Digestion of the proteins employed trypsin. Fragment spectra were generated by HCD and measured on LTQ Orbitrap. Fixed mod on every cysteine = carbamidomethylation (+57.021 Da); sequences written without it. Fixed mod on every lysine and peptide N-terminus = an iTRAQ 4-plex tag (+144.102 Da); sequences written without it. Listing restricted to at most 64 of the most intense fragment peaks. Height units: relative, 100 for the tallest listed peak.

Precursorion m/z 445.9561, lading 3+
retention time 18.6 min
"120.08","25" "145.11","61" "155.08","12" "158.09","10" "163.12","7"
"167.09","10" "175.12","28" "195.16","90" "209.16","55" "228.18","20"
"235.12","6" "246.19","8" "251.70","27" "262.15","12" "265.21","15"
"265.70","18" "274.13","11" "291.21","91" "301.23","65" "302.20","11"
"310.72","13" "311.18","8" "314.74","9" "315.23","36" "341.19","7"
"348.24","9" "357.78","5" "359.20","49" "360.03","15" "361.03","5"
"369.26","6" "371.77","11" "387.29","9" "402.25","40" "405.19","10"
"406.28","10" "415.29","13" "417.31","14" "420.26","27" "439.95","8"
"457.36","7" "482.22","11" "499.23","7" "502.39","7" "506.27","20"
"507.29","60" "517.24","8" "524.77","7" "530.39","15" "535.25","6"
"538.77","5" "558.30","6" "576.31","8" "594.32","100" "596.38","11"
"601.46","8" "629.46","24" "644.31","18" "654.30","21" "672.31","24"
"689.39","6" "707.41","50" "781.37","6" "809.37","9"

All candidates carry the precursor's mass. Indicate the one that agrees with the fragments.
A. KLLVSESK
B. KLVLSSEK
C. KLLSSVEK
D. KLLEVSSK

KLVLSSEK (B). Tally of matched b and y ions: 9 for A, 13 for B, 6 for C and 5 for D.

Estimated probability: 0.99
Assigned peaks: 145.11 intact tag | 209.16 b1²⁺ | 265.70 b2²⁺ | 291.21 y1 | 315.23 b3²⁺ | 371.77 b4²⁺ | 402.25 y2-H2O | 406.28 b5-H2O²⁺ | 415.29 b5²⁺ | 417.31 b1 | 420.26 y2 | 439.95 precursor-H2O³⁺ | 502.39 a2 | 507.29 y3 | 530.39 b2 | 576.31 y4-H2O | 594.32 y4 | 601.46 a3 | 629.46 b3 | 689.39 y5-H2O | 707.41 y5